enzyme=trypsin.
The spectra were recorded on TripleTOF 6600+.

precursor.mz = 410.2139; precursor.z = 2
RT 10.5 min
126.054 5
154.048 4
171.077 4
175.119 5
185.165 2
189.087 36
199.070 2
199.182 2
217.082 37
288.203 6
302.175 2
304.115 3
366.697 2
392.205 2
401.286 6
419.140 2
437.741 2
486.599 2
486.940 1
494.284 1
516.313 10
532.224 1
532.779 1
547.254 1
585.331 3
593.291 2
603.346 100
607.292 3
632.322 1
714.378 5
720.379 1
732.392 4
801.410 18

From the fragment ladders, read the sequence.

Neutral mass 818.413 Da (precursor m/z 410.2139, 2+).

y ladder as read from the C-terminus, with water plus a proton (19.018) as the base:
y1 175.119: +156.101 = R
y2 288.203: +113.084 = L/I
y3 401.286: +113.083 = L/I
y4 516.313: +115.027 = D
y5 603.346: +87.033 = S
y6 732.392: +129.046 = E
Intact peptide (MH+) less the final y ion: 87.03 = S

b series, N-terminal end first, starting from the mass of a proton (1.007):
b2 217.082: +216.075 = a gap that fits D + T, or E + S (order open)
b3 304.115: +87.033 = S
b4 419.140: +115.025 = D
b5 532.224: +113.084 = L/I
The last b ion falls 269.19 short of MH+ minus water, which corresponds to a gap that fits L/I + R (order open)

Peptide: SESDLLR | calculated mass: 818.413 Da. Caveat: nothing in these steps tells L from I.

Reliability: confident
Interpreted peaks: 175.119: y1, 189.087: a2, 199.070: b2-H2O, 217.082: b2, 288.203: y2, 302.175: y5++, 304.115: b3, 366.697: y6++, 401.286: y3, 419.140: b4, 516.313: y4, 532.224: b5, 585.331: y5-H2O, 603.346: y5, 714.378: y6-H2O, 732.392: y6